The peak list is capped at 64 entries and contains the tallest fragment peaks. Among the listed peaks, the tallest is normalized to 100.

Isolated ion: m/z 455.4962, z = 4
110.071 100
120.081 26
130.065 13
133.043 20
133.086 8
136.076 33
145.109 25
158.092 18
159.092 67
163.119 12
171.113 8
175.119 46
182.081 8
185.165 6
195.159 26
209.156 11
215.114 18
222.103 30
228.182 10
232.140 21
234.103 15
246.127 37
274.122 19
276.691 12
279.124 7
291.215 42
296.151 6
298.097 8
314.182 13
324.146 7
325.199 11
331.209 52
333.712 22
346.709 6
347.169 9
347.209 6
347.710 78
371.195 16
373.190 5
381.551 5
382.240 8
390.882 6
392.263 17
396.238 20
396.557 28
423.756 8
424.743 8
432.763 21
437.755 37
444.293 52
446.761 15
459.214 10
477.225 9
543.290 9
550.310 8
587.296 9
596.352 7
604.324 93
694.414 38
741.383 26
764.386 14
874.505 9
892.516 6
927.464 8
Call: (+144.10)-K(+144.10)YNPTWHC(+57.02)IVGR (prob. 0.99)
Formula: C77[13C]6H127N23[15N]2O19S
Matched intensity: 68%
Cleavages seen: 10 of 11
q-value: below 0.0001
Precursor neutral mass: 1817.956 Da
Identified fragments:
| m/z | ion |
|---|---|
| 110.071 | H immonium |
| 133.043 | C(cam) immonium |
| 136.076 | Y immonium |
| 145.109 | cleaved tag |
| 158.092 | y1-NH3 |
| 159.092 | W immonium |
| 175.119 | y1 |
| 209.156 | b1²⁺ |
| 215.114 | y2-NH3 |
| 232.140 | y2 |
| 246.127 | internal C(+57.02)I-CO |
| 274.122 | internal C(+57.02)I |
| 296.151 | internal WH-CO |
| 298.097 | internal HC(+57.02) |
| 314.182 | y3-NH3 |
| 324.146 | internal WH |
| 331.209 | y3 |
| 347.710 | b3²⁺ |
| 371.195 | y6²⁺ |
| 373.190 | internal C(+57.02)IV |
| 396.238 | b4²⁺ |
| 437.755 | b5-H2O²⁺ |
| 444.293 | y4 |
| 446.761 | b5²⁺ |
| 587.296 | y5-NH3 |
| 604.324 | y5 |
| 694.414 | b3 |
| 741.383 | y6 |
| 874.505 | b5-H2O |
| 892.516 | b5 |
| 927.464 | y7 |

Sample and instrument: Sample source (organism): Mus musculus. Experimental condition: material: sperm; itraq mix: Cmtm4 knockout and wild type. The protease used was trypsin. Source instrument: Q Exactive.